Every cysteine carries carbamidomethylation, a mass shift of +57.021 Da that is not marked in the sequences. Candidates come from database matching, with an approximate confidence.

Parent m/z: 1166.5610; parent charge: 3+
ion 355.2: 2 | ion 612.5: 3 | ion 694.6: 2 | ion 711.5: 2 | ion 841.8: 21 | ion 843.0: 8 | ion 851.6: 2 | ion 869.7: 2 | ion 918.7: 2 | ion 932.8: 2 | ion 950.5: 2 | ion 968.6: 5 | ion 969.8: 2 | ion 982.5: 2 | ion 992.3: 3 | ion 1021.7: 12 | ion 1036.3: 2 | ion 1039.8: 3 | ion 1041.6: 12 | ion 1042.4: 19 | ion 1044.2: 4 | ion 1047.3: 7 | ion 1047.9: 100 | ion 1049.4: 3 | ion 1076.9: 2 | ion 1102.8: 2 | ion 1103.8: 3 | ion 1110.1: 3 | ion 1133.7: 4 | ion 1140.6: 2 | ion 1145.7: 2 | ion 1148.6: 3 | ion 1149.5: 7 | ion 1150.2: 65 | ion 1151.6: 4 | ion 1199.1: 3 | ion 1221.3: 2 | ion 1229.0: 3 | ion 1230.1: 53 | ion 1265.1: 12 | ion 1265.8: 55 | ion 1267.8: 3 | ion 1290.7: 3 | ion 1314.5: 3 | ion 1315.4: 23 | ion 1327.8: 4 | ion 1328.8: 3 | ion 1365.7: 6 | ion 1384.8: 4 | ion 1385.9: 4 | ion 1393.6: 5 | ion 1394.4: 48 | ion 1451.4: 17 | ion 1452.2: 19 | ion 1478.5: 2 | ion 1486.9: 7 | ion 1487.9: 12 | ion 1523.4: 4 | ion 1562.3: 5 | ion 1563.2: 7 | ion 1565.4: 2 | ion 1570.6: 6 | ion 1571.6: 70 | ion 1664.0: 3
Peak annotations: b8 = 711.5, y15++ = 841.8, b11-H2O = 950.5, b11 = 968.6, b11 isotope = 969.8, y18++ = 1021.7, y29+++ = 1047.9, y20++ = 1150.2, y21++ = 1230.1, y22++ = 1265.8, b25++ = 1290.7, y23++ = 1315.4, y24++ = 1365.7, b27++ = 1384.8, y25++ = 1394.4, y26++ = 1451.4, y29++ = 1571.6
Best hit: VAGEPAADGTVACPCCQAPTRPQ(deam)ALSTNLQLSR [weak]; alternatively VAGEPAADGTVACPCCQ(deam)APTRPQALSTNLQLSR [very weak]; alternatively VAGEPAADGTVACPCCQAPTRPQALSTN(deam)LQLSR [very weak]
Protein's organism: Mus musculus

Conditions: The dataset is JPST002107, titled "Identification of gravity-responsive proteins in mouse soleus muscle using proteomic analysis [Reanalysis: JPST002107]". The sample was obtained from Mus musculus. Peptides were produced with trypsin as the protease. Note that the data were acquired on LTQ Orbitrap Elite with CID fragmentation. Fragment tolerance: 0.5 m/z.